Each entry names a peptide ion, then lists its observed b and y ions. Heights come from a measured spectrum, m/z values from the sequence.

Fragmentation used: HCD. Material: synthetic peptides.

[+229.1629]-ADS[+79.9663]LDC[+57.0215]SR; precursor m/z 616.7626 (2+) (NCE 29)
175.119|290 [y1]
262.151|130 [y2]
301.207|110 [b1]
416.234|500 [b2]
422.182|999 [y3]
537.209|150 [y4]
650.293|340 [y5]
811.344|370 [b5]
817.291|170 [y6]
971.374|100 [b6]

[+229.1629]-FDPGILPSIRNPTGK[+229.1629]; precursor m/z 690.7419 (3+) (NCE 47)
376.276|120 [y1]
377.239|230 [b1]
433.297|210 [y2]
492.266|999 [b2]
534.345|100 [y3]
589.318|40 [b3]
599.859|50 [y9^2+]
631.398|370 [y4]
646.340|320 [b4]
656.401|20 [y10^2+]
663.393|20 [b10^2+]
741.454|20 [y12^2+]
745.441|100 [y5]
759.424|260 [b5]
789.980|160 [y13^2+]
872.508|90 [b6]
1056.593|20 [b8]
1101.658|10 [y8]
1198.711|60 [y9]
1311.795|20 [y10]

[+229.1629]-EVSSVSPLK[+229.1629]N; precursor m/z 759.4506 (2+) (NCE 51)
359.213|999 [b1]
458.281|370 [b2]
490.319|90 [y2]
545.313|430 [b3]
603.403|10 [y3]
632.345|410 [b4]
700.456|50 [y4]
731.414|110 [b5]
787.488|20 [y5]
818.446|60 [b6]

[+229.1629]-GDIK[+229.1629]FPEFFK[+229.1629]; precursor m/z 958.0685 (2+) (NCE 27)
376.276|210 [y1]
402.219|280 [b2]
515.303|80 [b3]
523.344|110 [y2]
670.413|180 [y3]
700.921|120 [y7^2+]
757.463|999 [y8^2+]
770.434|120 [b9^2+]
872.561|250 [b4]
896.508|440 [y5]
1019.629|250 [b5]
1043.576|150 [y6]
1245.724|80 [b7]

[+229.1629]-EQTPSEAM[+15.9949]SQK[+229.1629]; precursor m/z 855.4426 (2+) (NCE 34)
359.213|589 [b1]
376.276|420 [y1]
487.271|599 [b2]
504.334|180 [y2]
561.787|70 [y8^2+]
588.319|999 [b3]
591.366|250 [y3]
738.402|70 [y4]
772.404|50 [b5]
809.439|170 [y5]
901.446|240 [b6]
938.481|40 [y6]
972.484|150 [b7]
1025.513|30 [y7]
1119.519|40 [b8]
1122.566|300 [y8]
1223.614|70 [y9]
1334.610|30 [b10]
1351.672|50 [y10]

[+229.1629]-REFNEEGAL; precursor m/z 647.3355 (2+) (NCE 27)
132.102|80 [y1]
203.139|60 [y2]
260.160|30 [y3]
386.271|30 [b1]
388.716|30 [b4^2+]
389.203|20 [y4]
453.238|210 [b5^2+]
515.314|30 [b2]
517.759|500 [b6^2+]
546.270|250 [b7^2+]
581.788|999 [b8^2+]
662.382|20 [b3]
776.425|20 [b4]
905.468|30 [b5]
1034.510|60 [b6]
1091.532|30 [b7]
1162.569|40 [b8]

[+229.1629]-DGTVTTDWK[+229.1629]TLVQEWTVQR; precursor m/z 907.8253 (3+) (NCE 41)
175.119|709 [y1]
303.178|210 [y2]
345.197|729 [b1]
402.219|90 [b2]
503.266|789 [b3]
602.335|529 [b4]
689.373|500 [y5]
703.382|250 [b5]
731.901|370 [b9^2+]
782.425|310 [b10^2+]
818.416|140 [y6]
838.967|240 [b11^2+]
888.501|270 [b12^2+]
902.009|200 [y12^2+]
919.457|999 [b7]
946.474|240 [y7]
952.530|240 [b13^2+]
1045.542|190 [y8]
1158.627|180 [y9]
1259.674|210 [y10]

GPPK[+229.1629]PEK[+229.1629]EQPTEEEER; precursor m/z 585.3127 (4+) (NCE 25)
155.081|180 [b2]
175.119|20 [y1]
252.134|50 [b3]
304.162|60 [y2]
305.200|470 [b4^2+]
353.726|20 [b5^2+]
418.247|30 [b6^2+]
441.268|30 [b8^3+]
445.199|110 [y7^2+]
483.954|220 [b9^3+]
516.305|30 [b10^3+]
549.987|40 [b11^3+]
562.247|20 [y4]
577.286|160 [y12^3+]
593.001|20 [b12^3+]
609.392|60 [b4]
636.016|10 [b13^3+]
661.398|30 [b8^2+]
679.030|90 [b14^3+]
691.289|50 [y5]
696.372|50 [y13^3+]
722.044|20 [b15^3+]
725.427|120 [b9^2+]
728.723|529 [y14^3+]
752.378|40 [y10^2+]
792.337|20 [y6]
816.899|10 [y11^2+]
865.426|999 [y12^2+]
889.390|210 [y7]
1017.448|20 [y8]
1146.491|20 [y9]

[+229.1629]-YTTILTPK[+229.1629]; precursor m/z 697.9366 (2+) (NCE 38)
376.276|180 [y1]
393.234|300 [b1]
473.328|999 [y2]
494.281|170 [b2]
574.376|260 [y3]
595.329|290 [b3]
687.460|180 [y4]
708.413|290 [b4]
800.544|50 [y5]
821.497|220 [b5]
901.592|50 [y6]
922.545|180 [b6]
1002.640|60 [y7]

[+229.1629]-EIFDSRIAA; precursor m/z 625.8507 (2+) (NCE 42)
161.092|80 [y2]
274.176|20 [y3]
359.213|430 [b1]
430.277|40 [y4]
472.297|290 [b2]
489.266|150 [b6^2+]
517.309|999 [y5]
545.808|10 [b7^2+]
581.327|20 [b8^2+]
619.365|180 [b3]
632.336|30 [y6]
734.392|599 [b4]
779.405|50 [y7]
821.424|100 [b5]
892.489|100 [y8]

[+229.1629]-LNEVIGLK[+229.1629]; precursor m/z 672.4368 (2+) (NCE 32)
343.254|529 [b1]
376.276|569 [y1]
457.297|240 [b2]
489.360|170 [y2]
546.381|999 [y3]
586.340|759 [b3]
659.465|769 [y4]
685.408|819 [b4]
758.534|420 [y5]
798.492|599 [b5]
855.514|310 [b6]
887.576|180 [y6]
968.598|300 [b7]
1001.619|569 [y7]